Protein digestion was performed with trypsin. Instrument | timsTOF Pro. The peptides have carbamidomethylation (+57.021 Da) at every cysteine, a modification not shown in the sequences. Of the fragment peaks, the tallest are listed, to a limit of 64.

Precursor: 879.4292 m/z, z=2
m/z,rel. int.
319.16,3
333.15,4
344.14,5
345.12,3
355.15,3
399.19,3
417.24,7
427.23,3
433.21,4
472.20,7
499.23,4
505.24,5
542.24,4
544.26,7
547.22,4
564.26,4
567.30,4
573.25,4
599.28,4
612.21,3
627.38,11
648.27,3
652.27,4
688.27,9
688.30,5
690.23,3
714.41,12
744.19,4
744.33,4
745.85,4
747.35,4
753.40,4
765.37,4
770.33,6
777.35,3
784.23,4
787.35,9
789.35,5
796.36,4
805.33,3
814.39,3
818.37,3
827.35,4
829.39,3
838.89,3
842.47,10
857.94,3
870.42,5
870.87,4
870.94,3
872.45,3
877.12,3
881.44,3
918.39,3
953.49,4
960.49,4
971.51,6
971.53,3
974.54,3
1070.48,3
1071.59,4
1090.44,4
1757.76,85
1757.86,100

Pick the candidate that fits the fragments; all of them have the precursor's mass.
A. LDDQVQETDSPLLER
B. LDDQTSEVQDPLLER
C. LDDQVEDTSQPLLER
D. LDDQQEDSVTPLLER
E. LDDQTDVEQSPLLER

E, which is LDDQTDVEQSPLLER.

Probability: 99%
Peak annotations: 417.24 -> y3, 627.38 -> y5, 714.41 -> y6, 842.47 -> y7, 971.51 -> y8, 765.37 -> y13++, 344.14 -> b3, 472.20 -> b4, 573.25 -> b5, 688.27 -> b6, 787.35 -> b7, 953.49 -> y8-H2O, 770.33 -> b7-NH3, 870.42 -> precursor-H2O++, 1757.86 -> precursor